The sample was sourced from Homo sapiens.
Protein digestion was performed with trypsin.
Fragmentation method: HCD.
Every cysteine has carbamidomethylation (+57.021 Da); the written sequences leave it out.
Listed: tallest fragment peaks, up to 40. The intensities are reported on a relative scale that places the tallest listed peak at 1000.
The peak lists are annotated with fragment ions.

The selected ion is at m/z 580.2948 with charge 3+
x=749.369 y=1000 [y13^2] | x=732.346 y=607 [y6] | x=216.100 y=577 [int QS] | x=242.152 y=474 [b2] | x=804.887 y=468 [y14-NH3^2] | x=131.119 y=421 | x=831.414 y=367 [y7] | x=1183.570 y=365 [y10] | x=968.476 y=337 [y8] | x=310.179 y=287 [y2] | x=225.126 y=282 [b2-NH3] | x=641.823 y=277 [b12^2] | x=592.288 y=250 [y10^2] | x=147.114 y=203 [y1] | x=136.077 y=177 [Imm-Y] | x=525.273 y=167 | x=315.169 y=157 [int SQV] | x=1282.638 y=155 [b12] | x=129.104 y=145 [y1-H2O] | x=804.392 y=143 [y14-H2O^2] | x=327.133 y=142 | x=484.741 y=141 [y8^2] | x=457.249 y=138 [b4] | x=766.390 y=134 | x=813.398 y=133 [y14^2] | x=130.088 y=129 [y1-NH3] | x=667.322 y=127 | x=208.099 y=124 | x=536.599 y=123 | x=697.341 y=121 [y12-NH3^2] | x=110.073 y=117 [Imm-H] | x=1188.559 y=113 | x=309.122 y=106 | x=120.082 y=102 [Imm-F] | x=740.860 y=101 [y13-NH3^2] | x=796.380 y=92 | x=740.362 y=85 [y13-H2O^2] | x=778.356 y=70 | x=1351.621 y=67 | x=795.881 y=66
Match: IQSQVSQHVGSMFYK
Confidence in the match: firm
Calculated monoisotopic mass: 1737.8508 Da; Mass error: +6.7 ppm; Share of listed intensity explained: 81%; Bond coverage: 10 of 14; Protein match: Sterile alpha motif domain-containing protein 7 (SAMD7, Q7Z3H4); Species: Homo sapiens